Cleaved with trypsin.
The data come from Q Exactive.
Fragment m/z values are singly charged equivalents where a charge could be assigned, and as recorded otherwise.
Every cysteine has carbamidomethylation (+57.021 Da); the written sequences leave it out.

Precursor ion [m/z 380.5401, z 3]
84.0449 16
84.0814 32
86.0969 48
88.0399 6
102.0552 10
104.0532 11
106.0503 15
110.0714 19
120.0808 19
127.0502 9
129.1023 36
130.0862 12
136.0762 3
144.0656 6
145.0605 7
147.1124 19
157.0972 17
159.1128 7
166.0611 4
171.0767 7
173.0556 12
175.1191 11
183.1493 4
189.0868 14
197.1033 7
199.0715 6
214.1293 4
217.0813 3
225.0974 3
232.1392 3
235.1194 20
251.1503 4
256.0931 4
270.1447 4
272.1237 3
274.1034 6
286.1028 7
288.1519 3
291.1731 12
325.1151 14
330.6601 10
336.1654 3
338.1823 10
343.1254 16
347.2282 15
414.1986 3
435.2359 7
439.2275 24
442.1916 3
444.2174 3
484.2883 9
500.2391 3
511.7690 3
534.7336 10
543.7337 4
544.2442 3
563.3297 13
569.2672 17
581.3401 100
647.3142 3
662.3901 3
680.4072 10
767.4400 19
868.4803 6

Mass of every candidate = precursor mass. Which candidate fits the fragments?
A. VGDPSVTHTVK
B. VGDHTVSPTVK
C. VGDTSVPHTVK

Choice C, VGDTSVPHTVK.

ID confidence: confident
Marked peaks: {"581.3401": "y(5)", "129.1023": "a(2)", "84.0814": "immonium K-NH3", "235.1194": "int. PH", "767.4400": "y(7)", "110.0714": "immonium H", "147.1124": "y(1)", "157.0972": "b(2)", "347.2282": "y(3)", "189.0868": "int. TS", "563.3297": "y(5)-H2O", "173.0556": "int. GD", "291.1731": "y(5)++", "130.0862": "y(1)-NH3", "680.4072": "y(6)", "338.1823": "int. HTV", "484.2883": "y(4)", "171.0767": "int. TS-H2O", "435.2359": "int. VPHT", "145.0605": "int. GD-CO", "274.1034": "int. GDT", "88.0399": "immonium D", "868.4803": "y(8)", "199.0715": "int. DT-H2O", "256.0931": "int. GDT-H2O", "272.1237": "b(3)", "336.1654": "int. PHT", "511.7690": "y(10)-H2O++", "442.1916": "b(5)-H2O", "217.0813": "int. DT"}